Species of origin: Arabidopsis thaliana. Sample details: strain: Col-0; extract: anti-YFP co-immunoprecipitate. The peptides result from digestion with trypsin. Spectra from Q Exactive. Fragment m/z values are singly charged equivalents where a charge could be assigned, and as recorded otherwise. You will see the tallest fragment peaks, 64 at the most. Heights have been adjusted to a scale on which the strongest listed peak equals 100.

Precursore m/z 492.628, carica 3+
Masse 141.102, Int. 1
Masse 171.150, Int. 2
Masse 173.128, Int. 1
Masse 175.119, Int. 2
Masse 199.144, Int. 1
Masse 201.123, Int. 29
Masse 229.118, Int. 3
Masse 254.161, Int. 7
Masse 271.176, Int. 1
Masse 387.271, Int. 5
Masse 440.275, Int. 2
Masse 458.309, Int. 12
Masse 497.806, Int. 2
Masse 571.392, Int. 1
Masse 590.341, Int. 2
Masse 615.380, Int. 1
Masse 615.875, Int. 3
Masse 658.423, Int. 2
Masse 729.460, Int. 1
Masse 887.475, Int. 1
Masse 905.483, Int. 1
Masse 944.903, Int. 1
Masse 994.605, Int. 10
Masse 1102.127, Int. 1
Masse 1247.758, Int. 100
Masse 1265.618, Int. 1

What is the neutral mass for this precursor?
1474.862 Da = 3 × (m/z − 1.00728).

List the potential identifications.
#1 DLPRPPAASLAVIR: 0.99

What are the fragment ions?
175.119	y1
201.123	a2
229.118	b2
254.161	int. PR
271.176	y2-NH3
387.271	y3
440.275	y9-H2O 2+
458.309	y4
497.806	y10 2+
571.392	y5
590.341	int. PRPPAA
615.380	y12-H2O 2+
615.875	y12-NH3 2+
658.423	y6
729.460	y7
887.475	b9-H2O
905.483	b9
994.605	y10
1247.758	y12

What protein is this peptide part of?
Cell division cycle 5-like protein (CDC5, P92948), residues 542 to 555; the same sequence is also encoded elsewhere (other genes: 1).

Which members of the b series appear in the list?
b2 and b9.